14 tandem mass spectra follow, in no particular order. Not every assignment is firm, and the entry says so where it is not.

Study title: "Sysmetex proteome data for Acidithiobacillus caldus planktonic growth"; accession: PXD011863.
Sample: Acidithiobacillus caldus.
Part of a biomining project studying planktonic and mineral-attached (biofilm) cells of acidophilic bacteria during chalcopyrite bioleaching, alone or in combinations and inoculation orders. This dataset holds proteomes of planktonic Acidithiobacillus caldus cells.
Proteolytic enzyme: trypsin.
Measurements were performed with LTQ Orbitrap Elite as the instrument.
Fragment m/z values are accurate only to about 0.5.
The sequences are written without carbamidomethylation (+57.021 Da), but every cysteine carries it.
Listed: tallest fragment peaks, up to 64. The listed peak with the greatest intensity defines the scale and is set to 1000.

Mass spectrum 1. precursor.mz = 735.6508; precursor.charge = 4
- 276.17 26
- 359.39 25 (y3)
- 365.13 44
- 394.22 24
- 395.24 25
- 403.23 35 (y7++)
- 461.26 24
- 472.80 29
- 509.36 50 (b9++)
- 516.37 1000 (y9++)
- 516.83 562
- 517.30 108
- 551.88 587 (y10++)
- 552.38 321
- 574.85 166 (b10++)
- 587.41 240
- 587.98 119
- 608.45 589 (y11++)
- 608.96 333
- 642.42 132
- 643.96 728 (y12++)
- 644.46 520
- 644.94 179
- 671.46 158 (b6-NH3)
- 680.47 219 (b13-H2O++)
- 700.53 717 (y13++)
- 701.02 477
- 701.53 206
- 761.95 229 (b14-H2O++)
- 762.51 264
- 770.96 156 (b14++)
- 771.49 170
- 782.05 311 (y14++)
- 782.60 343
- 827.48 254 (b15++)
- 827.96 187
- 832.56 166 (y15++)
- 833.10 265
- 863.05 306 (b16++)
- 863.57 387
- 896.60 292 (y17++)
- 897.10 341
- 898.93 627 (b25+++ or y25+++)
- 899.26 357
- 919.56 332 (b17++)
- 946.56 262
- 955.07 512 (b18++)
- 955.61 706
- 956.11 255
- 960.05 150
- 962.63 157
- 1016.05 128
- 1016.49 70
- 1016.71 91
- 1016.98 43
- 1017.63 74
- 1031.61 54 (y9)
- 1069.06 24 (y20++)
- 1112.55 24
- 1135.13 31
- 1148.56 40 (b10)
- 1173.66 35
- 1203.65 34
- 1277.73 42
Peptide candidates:
1. VFSTRPDTLMGATYLALAPEHPLVLAR 99%
Bonds covered: 12 of 26
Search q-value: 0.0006
Neutral mass: 2938.574 Da
Order not fixed by the main ion series: V1-D7, T8-L9, G11-A12, P19-E20, H21-V24, L25-R27

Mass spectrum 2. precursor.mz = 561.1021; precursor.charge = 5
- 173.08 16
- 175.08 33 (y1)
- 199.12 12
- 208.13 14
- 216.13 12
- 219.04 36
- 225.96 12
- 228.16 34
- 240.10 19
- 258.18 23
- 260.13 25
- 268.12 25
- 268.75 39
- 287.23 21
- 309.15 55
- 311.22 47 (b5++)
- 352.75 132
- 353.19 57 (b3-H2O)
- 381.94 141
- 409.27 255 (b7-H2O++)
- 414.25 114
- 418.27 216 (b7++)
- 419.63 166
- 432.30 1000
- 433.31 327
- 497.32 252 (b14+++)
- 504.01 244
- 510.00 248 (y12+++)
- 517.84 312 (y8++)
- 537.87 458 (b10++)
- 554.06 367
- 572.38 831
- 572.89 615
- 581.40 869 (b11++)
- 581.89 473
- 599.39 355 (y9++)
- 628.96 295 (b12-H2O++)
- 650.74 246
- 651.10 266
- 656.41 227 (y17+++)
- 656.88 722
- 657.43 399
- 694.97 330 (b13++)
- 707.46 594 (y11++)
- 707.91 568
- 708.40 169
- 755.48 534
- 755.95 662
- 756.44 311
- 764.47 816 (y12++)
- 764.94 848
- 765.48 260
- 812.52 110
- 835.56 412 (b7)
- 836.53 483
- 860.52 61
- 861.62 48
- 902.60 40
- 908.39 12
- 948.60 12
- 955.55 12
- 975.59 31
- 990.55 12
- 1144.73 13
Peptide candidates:
1. DRVHITIPAASINTDYPLRDQHLR 90%
Bonds covered: 10 of 23
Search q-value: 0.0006
Neutral mass: 2800.474 Da
Order not fixed by the main ion series: D1-I5, T6-I7, P8-A10, P17-L23

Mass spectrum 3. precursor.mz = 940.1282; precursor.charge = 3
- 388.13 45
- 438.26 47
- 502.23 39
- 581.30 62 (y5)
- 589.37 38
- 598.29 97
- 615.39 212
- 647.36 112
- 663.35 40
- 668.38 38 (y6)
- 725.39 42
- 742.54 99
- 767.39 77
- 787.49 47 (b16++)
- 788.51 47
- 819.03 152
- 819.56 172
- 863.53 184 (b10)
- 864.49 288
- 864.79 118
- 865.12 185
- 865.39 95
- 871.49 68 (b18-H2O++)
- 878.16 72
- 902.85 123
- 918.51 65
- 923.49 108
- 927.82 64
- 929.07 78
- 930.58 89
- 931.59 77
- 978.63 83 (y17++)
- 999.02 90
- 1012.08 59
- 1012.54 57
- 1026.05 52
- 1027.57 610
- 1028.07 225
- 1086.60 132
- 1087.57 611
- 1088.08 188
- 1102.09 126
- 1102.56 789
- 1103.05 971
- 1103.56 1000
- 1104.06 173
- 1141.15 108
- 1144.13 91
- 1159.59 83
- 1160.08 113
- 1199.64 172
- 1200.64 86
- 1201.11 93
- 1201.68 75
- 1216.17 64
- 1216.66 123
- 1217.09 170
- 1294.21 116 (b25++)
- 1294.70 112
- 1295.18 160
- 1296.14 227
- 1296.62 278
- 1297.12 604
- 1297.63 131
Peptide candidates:
1. VAPPAGDPSAPLQMQIADLDYSSYVGR 60%
2. none of these 40%
Neutral mass: 2817.363 Da

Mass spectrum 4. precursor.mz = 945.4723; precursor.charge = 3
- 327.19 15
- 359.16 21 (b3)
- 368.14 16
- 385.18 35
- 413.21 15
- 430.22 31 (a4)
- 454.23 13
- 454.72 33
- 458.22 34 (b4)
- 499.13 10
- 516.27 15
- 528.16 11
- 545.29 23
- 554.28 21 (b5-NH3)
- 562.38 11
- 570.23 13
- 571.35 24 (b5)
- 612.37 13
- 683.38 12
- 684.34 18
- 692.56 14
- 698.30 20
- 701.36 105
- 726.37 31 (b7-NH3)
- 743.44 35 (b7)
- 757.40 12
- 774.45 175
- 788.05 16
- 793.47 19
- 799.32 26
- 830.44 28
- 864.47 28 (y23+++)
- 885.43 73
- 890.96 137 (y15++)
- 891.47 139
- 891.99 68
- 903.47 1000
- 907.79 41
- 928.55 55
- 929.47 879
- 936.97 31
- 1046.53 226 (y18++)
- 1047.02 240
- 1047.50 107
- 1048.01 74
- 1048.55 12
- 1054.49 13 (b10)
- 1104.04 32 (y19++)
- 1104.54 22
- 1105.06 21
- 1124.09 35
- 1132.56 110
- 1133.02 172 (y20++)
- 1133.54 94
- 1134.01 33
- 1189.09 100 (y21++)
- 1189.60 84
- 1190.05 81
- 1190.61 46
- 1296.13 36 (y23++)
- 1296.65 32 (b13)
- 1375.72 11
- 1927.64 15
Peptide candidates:
1. IMNVLGDPVDGKGEVQCDQRTPIHR 90%
Bonds covered: 8 of 24
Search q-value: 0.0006
Neutral mass: 2833.395 Da
Order not fixed by the main ion series: I1-M2, P8-D10, G11-G13, E14-R25

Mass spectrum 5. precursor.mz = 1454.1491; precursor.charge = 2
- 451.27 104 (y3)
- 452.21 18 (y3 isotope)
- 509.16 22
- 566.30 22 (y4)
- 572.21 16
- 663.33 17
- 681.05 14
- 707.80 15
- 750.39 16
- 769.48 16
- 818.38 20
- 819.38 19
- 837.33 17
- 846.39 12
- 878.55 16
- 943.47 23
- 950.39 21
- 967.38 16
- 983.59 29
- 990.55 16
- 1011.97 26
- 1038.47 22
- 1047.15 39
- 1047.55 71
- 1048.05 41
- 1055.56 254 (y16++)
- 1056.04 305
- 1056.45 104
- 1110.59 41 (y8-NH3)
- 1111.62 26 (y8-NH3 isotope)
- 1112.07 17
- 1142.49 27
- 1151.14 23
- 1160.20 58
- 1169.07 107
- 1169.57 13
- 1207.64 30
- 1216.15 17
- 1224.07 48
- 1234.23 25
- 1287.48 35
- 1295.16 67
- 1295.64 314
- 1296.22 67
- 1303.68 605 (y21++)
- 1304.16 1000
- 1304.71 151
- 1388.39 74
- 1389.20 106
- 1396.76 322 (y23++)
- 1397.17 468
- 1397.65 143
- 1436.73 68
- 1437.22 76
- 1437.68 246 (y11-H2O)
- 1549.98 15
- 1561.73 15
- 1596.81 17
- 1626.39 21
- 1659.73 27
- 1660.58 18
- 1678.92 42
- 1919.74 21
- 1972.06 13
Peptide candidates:
1. DADAAQPEPNWQEQAEQYRNDYLR 90%
Bonds covered: 5 of 23
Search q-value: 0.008
Neutral mass: 2906.284 Da
Order not fixed by the main ion series: A2-D3, A4-E8, P9-N20, Y22-R24

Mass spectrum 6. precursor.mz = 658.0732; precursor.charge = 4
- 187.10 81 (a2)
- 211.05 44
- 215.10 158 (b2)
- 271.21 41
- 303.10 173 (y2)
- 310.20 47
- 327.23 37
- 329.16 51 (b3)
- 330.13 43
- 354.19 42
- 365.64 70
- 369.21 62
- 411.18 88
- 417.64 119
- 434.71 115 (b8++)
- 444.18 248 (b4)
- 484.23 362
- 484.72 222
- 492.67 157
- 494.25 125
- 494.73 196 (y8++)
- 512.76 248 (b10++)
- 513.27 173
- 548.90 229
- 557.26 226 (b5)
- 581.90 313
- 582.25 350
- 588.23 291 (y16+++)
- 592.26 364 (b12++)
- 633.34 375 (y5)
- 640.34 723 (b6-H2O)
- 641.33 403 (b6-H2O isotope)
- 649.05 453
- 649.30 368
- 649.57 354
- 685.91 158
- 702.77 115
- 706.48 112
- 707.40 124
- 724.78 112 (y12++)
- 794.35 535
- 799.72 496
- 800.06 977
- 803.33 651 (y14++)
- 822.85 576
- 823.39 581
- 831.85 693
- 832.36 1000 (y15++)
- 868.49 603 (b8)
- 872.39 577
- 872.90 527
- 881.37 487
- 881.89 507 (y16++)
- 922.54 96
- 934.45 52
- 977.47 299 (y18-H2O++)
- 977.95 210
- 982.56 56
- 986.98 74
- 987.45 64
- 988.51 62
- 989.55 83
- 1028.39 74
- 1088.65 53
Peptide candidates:
1. TLNDLTPIVGGTMNTIHSMTNDQR 90%
Bonds covered: 11 of 23
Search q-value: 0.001
Neutral mass: 2628.264 Da
Order not fixed by the main ion series: T1-L2, T6-I8, G11-T12, M13-I16, H17-M19, T20-D22, Q23-R24

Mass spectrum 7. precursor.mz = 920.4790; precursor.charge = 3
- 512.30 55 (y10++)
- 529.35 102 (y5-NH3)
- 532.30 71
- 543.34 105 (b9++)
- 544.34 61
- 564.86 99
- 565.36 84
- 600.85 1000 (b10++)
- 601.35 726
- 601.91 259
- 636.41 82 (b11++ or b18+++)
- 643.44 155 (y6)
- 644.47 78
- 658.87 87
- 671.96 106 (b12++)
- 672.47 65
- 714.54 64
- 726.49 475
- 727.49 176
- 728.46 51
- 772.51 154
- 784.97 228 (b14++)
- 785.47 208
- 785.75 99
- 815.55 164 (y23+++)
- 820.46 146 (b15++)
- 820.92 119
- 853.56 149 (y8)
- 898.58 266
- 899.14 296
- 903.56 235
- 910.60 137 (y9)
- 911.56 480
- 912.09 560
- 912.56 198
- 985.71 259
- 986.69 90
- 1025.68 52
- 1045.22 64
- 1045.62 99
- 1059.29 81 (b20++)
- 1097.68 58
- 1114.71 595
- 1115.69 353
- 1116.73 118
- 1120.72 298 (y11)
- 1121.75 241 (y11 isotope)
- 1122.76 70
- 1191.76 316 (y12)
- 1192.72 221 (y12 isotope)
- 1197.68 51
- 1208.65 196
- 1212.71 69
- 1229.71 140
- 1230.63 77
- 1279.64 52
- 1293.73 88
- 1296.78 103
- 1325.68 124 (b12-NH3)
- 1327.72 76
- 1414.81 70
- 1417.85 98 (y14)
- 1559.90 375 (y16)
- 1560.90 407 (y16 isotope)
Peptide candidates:
1. ALMEQARREDAAPEAPLGPLPSNGLR 90%
Bonds covered: 10 of 25
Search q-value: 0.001
Neutral mass: 2758.415 Da
Order not fixed by the main ion series: A1-M3, E4-E9, P13-E14, P19-L20, P21-R26

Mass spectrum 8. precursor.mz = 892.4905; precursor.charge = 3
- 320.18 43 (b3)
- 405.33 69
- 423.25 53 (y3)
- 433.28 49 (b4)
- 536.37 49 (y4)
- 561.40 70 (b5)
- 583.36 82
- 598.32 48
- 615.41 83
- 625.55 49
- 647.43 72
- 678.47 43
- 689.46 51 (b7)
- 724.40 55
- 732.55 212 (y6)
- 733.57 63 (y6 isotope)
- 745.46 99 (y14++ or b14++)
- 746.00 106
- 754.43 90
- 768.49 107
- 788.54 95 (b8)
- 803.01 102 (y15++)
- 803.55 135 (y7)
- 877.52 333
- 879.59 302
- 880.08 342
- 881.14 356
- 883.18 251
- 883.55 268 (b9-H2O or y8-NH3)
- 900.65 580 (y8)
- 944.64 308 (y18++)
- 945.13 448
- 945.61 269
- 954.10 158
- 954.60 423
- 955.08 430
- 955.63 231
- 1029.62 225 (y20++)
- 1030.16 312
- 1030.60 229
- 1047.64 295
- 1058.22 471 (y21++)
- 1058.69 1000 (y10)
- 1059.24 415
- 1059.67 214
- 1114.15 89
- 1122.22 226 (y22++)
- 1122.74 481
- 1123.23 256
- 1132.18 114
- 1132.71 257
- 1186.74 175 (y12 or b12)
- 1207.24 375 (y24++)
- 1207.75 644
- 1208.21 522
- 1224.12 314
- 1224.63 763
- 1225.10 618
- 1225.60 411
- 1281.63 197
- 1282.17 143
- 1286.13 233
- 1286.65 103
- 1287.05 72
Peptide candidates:
1. YVGLQGAVIGIDRFGASAPAPVIFEK 99%
Bonds covered: 14 of 25
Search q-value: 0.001
Neutral mass: 2674.450 Da
Order not fixed by the main ion series: Y1-V2, I9-I11, D12-A16, S17-A18, P21-V22, F24-K26

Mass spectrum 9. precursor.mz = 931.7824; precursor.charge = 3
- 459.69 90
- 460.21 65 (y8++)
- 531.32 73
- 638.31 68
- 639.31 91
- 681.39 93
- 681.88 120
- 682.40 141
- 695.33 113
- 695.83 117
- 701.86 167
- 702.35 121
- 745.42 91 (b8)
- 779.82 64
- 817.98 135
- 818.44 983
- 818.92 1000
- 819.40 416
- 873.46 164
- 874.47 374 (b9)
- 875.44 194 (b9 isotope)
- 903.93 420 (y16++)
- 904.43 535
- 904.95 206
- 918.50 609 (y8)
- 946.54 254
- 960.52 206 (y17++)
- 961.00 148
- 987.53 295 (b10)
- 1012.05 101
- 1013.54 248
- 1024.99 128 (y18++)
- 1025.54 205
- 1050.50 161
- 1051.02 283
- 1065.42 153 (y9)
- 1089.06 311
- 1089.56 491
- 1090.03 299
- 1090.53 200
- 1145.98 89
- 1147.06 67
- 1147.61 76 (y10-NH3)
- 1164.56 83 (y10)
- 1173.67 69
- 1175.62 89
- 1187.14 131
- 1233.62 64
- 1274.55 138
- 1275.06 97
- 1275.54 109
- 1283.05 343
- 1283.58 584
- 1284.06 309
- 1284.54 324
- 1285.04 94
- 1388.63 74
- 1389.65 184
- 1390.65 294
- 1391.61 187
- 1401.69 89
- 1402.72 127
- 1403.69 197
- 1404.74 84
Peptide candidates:
1. TTDVTGAVELPEGVEMVM[+15.9949]PGDNIQFK 60%
2. none of these 40%
Neutral mass: 2792.325 Da

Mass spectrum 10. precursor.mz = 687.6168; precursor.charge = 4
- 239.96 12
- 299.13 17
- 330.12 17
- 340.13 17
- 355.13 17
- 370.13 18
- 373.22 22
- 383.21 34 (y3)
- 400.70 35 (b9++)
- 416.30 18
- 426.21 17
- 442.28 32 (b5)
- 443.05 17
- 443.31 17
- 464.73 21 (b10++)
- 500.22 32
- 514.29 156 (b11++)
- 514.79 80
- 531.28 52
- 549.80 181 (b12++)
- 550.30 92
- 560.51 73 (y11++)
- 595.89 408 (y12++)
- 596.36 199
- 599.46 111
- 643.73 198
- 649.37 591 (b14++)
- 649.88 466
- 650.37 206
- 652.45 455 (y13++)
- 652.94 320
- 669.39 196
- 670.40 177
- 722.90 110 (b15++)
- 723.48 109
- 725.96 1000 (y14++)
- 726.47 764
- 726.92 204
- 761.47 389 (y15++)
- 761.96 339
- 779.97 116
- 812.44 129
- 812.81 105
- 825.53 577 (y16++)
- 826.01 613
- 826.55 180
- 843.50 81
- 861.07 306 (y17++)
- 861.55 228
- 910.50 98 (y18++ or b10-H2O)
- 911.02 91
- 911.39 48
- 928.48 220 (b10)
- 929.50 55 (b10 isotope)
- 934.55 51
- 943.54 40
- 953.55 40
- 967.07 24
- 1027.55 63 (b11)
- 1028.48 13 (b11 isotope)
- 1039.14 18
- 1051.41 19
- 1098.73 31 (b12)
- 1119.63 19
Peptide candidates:
1. LADAADTAAQVAQAFLAPIAAALAEHAR 90%
Bonds covered: 11 of 27
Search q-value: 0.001
Neutral mass: 2746.438 Da
Order not fixed by the main ion series: L1-A5, D6-A9, P18-E25, H26-R28

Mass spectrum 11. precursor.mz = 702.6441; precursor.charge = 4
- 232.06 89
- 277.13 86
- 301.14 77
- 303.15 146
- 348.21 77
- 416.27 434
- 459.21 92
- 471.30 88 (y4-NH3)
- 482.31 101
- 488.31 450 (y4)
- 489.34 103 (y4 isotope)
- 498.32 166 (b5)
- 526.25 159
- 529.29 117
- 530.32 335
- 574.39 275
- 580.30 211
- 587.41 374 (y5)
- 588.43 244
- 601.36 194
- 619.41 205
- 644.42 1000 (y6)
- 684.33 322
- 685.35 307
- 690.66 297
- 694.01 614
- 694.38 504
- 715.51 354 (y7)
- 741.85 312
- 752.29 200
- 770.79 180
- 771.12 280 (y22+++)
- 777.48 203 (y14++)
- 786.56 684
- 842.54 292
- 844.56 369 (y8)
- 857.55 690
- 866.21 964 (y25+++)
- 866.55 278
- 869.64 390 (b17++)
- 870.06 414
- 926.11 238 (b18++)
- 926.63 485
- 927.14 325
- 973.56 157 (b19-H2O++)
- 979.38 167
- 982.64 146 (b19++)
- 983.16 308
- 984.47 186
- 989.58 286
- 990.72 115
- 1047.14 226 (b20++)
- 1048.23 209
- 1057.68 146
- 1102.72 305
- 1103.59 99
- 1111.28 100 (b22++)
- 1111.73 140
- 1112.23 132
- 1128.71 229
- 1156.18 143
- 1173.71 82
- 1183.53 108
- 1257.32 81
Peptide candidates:
1. IVATLGPASSEVEVIDRLIEAGVDVVR 90%
Bonds covered: 10 of 26
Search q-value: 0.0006
Neutral mass: 2806.547 Da
Order not fixed by the main ion series: I1-V2, A3-L5, G6-E13, V14-R17, D24-R27

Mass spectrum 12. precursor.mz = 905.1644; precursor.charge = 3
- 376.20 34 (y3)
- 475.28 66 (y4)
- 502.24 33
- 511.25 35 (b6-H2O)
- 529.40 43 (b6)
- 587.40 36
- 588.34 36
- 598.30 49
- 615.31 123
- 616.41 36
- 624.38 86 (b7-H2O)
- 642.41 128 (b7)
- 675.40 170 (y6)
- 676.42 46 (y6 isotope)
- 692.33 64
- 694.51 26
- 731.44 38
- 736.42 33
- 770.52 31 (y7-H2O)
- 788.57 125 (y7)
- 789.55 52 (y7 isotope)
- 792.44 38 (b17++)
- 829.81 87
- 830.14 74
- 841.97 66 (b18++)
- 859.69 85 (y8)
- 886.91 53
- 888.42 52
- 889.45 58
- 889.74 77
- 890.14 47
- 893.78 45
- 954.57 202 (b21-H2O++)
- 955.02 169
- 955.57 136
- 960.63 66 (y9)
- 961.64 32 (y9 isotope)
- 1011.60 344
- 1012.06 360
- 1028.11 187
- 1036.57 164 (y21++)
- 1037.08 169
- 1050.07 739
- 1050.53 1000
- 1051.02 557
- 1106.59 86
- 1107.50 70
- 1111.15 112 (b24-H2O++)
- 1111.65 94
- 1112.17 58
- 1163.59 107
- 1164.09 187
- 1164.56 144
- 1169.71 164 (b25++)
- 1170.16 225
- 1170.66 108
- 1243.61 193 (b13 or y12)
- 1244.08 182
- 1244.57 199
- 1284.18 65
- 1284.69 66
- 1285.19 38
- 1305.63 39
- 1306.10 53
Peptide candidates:
1. AGTSLVIPSDMGNVGALVATALSIVQTK 90%
Bonds covered: 10 of 27
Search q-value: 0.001
Neutral mass: 2712.471 Da
Order not fixed by the main ion series: A1-V6, P8-L17, S23-I24, Q26-K28

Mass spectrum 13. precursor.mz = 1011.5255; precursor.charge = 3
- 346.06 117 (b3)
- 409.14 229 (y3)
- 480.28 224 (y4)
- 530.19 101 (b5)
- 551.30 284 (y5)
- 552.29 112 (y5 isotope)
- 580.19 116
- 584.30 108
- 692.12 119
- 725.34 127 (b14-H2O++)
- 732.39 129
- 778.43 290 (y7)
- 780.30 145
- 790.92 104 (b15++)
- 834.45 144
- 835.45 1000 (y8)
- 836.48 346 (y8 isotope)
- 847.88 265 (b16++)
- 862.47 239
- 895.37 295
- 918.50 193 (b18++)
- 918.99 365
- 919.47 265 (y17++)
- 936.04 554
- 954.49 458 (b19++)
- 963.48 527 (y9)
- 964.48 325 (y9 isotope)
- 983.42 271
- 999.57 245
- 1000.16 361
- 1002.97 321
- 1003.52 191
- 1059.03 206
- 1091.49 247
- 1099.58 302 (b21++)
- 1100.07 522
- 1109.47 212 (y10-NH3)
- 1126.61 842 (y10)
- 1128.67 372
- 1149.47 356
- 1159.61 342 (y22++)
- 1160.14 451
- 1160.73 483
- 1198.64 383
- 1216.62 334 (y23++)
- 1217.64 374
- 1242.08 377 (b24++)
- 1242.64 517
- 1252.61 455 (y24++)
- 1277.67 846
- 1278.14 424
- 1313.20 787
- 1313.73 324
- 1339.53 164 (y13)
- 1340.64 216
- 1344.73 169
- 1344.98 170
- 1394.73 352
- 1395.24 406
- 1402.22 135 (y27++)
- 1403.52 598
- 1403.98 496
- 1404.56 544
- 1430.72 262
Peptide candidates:
1. MVDIAANPIVDGDRIIAAAYQGNLAAYAR 99%
Bonds covered: 16 of 28
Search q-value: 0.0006
Neutral mass: 3031.555 Da
Order not fixed by the main ion series: M1-V2, I4-A5, P8-G12, D13-I15, N23-L24, Y27-R29

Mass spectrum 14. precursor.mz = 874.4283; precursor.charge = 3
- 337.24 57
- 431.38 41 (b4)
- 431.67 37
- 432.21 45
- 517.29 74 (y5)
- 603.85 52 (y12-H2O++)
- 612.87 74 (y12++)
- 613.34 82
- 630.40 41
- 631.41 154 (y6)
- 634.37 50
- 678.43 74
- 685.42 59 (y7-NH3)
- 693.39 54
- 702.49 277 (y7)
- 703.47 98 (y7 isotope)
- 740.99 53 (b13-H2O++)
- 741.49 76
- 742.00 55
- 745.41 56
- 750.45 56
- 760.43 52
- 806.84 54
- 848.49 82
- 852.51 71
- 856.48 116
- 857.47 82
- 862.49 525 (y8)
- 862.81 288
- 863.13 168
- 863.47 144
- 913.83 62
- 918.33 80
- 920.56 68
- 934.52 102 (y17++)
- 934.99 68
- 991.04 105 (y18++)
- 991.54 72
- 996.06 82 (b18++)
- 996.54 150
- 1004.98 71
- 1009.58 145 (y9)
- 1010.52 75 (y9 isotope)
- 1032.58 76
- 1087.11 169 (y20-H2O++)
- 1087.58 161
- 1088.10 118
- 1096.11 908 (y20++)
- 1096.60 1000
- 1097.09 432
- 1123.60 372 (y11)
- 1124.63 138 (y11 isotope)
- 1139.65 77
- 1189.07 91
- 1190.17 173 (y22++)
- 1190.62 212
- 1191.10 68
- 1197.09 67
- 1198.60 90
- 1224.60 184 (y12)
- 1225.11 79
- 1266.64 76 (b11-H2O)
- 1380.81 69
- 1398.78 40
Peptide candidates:
1. ELGMPIIMHDFLTGGFCANTGLAR 90%
Bonds covered: 11 of 23
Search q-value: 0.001
Neutral mass: 2620.263 Da
Order not fixed by the main ion series: E1-L2, G3-M4, P5-I6, M8-L12, T20-R24